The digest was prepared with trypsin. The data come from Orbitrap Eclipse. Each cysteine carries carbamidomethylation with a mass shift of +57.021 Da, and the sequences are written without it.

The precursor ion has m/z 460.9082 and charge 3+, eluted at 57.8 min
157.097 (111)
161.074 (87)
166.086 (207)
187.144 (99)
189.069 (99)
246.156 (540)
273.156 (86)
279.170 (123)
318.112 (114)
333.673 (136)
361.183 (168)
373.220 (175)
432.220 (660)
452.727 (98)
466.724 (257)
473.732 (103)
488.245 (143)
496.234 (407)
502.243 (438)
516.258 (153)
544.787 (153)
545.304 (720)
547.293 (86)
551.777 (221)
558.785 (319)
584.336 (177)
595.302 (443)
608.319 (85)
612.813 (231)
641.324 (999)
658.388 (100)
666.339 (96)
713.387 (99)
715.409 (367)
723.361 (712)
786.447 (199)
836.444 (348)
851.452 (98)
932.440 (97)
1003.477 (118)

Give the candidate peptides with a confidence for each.
VGMEINHLHALF, very high

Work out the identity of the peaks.
641.324 y11^2; 612.813 y10^2; 551.777 b10^2; 166.086 y1; 516.258 b9^2; 279.170 y2; 318.112 internal-GME; 157.097 b2; 851.452 y7; 547.293 y9^2; 608.319 b11^2

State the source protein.
SEC23-interacting protein (SEC23IP, Q9Y6Y8), residues 555 to 566.

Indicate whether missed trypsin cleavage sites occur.
No.